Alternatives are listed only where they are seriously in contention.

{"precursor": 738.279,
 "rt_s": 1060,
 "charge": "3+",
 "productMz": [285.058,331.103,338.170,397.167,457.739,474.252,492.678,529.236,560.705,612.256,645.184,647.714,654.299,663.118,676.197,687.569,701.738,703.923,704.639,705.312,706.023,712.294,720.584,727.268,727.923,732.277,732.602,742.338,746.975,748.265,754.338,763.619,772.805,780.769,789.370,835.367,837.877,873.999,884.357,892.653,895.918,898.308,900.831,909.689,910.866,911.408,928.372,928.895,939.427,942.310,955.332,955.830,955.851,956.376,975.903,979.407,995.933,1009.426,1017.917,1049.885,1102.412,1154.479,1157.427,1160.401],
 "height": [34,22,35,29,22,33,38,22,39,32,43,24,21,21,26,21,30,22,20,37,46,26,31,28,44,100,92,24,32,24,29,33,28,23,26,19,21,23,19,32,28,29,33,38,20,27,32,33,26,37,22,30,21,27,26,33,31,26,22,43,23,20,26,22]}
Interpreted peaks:
- precursor-18^3, 732.28
- precursor-17^3, 732.60
- y12^2, 742.34
- y6, 754.34
- b11^2, 780.77
- y14^2, 928.37
- y8, 939.43
- b14^2, 955.33
- b14^2 iso1, 955.83
- y15^2, 1049.89
Putative peptide: NY[+79.9663]EY[+79.9663]C[+57.0215]RLDGQTPHDER
Estimated confidence: probable, 90%
Molecular formula: C85H127N27O37P2S | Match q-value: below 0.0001 | Source protein: SWI/SNF-related matrix-associated actin-dependent regulator of chromatin subfamily A member 5 (SMARCA5, O60264) | Observed mass: 2211.815 Da

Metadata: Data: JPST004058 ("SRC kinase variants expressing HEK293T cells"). Sampled organism(s): Homo sapiens. The digesting enzyme was trypsin.